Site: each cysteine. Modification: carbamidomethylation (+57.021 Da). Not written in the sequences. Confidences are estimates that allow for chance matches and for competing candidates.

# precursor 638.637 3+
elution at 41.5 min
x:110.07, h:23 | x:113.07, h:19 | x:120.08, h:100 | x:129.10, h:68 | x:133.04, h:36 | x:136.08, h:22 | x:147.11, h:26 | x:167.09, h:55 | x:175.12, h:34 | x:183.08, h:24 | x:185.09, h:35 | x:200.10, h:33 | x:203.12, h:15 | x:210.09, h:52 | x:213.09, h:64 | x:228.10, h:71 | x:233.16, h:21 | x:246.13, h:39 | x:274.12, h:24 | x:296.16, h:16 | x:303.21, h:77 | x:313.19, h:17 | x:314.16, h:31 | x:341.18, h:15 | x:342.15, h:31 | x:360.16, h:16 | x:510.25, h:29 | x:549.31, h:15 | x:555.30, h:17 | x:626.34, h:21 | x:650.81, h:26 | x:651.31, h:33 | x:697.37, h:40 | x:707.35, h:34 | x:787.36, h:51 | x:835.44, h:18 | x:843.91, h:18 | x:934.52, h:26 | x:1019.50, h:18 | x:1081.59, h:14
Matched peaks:
m/z 175.12: y1
m/z 303.21: y2
m/z 555.30: y4
m/z 626.34: y5
m/z 697.37: y6
m/z 650.81: y11++
m/z 707.35: y12++
m/z 787.36: y13++
m/z 843.91: y14++
m/z 228.10: b2
m/z 341.18: b3
m/z 210.09: b2-H2O
m/z 113.07: a1
m/z 200.10: a2
m/z 313.19: a3
m/z 246.13: internal LC-CO
m/z 274.12: internal LC
m/z 110.07: immonium H
m/z 133.04: immonium C(cam)
m/z 651.31: y11++ M+1
Proposed peptide: [Delta:H(2)C(2)]-NSLCIENSCIAAHDKR, probability 85%
Monoisotopic mass: 1912.8884 Da | Bond coverage: 9 of 15 | Precursor neutral mass: 1912.889 Da

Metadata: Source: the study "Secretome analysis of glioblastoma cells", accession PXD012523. The biological source of the sample is Homo sapiens. The sample: strain: LN308 glioblastoma cell line; material: conditioned medium (secretome); medium: serum-free DMEM; extract: ethanol-precipitated proteins, tryptic digest. Proteolysis was carried out with trypsin. Acquired on Q Exactive with HCD.